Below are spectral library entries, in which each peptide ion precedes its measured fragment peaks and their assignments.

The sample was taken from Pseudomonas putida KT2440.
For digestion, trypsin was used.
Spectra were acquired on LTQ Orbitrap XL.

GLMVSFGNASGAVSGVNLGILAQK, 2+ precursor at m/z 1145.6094
	[302.153,75] b(3)
	[346.209,43] y(3)
	[387.198,7]
	[459.293,65] y(4)
	[629.395,33] y(6)
	[742.477,7] y(7)
	[856.522,33] y(8)
	[1012.609,17] y(10)
	[1099.650,100] y(11)
	[1198.712,44] y(12)
	[1326.774,79] y(14)
	[1413.808,94] y(15)
	[1484.849,29] y(16)
	[1573.794,57]
	[1598.896,9] y(17)
	[1655.905,68] y(18)
	[1656.876,30]
	[1802.946,15] y(19)
	[1890.013,21] y(20)
Reliability: firm

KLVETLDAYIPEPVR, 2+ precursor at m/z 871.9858
	[129.102,66]
	[341.253,19] b(3)
	[371.240,29] y(3)
	[597.334,100] y(5)
	[710.416,27] y(6)
	[799.455,11] b(7)
	[863.476,5] prec-17^2
	[944.515,50] y(8)
	[1059.544,60] y(9)
	[1146.626,22] b(10)
	[1172.631,32] y(10)
	[1273.672,47] y(11)
	[1402.718,58] y(12)
	[1501.776,53] y(13)
	[1614.876,19] y(14)
Reliability: firm